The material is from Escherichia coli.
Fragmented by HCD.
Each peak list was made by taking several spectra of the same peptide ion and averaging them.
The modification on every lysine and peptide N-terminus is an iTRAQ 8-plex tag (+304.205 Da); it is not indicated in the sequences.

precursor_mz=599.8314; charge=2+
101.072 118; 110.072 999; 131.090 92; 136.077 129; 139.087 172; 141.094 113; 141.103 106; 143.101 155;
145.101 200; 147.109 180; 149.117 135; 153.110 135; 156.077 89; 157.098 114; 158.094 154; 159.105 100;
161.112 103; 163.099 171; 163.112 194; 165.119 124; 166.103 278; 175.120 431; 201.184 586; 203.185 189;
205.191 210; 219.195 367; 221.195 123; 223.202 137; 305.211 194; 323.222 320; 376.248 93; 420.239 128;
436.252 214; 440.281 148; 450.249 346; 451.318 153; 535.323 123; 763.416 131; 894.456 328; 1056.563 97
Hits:
  MVVDQFR (98%)
Mods: only the fixed ones; Molecular formula: C46[13C]7H87N14[15N]O14S; Calculated mass: 1197.6483 Da; Share of listed intensity explained: 21%; Protein: Transcription termination/antitermination protein NusA (nusA, P0AFF6); Residues: 125-131; Order not shown by the fragments: V3-D4, Q5-F6
Interpreted peaks: {"immonium Q": 101.072, "y(1)-NH3": 158.094, "y(1)": 175.120, "intact tag": 305.211, "b(1)": 436.252, "y(3)": 450.249, "b(2)": 535.323, "y(6)": 763.416}